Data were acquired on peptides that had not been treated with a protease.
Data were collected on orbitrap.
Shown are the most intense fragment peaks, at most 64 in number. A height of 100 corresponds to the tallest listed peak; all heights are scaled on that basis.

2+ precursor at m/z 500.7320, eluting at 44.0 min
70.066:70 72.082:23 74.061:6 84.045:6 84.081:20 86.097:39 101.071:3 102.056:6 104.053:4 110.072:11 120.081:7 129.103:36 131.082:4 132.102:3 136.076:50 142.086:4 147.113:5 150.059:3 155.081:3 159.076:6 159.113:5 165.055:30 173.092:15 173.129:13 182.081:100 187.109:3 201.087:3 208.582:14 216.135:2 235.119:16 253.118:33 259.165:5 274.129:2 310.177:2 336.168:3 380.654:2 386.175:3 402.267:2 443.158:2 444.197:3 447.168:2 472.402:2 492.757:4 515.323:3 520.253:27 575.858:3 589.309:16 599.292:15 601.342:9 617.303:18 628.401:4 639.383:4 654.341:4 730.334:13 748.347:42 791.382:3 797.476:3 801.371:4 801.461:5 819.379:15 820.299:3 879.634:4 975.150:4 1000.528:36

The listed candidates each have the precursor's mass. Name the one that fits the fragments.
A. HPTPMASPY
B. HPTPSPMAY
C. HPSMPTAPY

HPTPSPMAY, candidate B. Counting the matched b and y ions gives 4 for A, 8 for B and 3 for C.

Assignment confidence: 99%
Assigned peaks: 70.066 -> P immonium | 74.061 -> T immonium | 104.053 -> M immonium | 110.072 -> H immonium | 136.076 -> Y immonium | 182.081 -> y1 | 235.119 -> b2 | 253.118 -> y2 | 336.168 -> b3 | 520.253 -> b5 | 589.309 -> a6 | 599.292 -> b6-H2O | 617.303 -> b6 | 730.334 -> b7-H2O | 748.347 -> b7 | 791.382 -> a8 | 801.371 -> b8-H2O | 819.379 -> b8